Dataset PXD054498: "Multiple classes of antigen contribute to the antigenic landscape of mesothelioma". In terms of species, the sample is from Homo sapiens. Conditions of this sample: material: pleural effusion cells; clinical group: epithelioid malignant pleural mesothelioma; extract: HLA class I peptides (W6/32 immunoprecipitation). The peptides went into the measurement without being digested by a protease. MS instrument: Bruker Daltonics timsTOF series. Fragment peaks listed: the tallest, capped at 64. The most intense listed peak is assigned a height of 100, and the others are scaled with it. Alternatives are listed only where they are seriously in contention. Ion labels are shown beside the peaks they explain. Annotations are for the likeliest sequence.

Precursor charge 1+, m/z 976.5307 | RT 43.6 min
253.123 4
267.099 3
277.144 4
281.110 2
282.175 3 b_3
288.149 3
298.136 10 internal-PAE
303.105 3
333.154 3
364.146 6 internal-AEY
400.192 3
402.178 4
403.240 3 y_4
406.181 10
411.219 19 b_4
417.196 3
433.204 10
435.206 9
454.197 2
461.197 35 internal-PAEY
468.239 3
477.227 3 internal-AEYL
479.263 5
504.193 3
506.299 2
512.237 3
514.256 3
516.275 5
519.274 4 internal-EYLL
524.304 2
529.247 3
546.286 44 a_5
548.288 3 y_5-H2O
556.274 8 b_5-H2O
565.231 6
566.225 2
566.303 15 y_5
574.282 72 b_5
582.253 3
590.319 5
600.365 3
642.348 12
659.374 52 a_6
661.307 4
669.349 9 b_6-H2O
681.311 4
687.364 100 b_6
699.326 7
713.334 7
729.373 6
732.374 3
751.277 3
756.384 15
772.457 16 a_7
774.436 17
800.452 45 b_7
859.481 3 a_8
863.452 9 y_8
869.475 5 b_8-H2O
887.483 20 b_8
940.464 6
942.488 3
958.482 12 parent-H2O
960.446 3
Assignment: LPAEYLLSA
Estimated confidence: firm
Formula: C46H73N9O14; Monoisotopic mass: 975.5277 Da; Mass error: -4.4 ppm; Share of listed intensity explained: 71%; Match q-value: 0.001; Measured neutral mass: 975.523 Da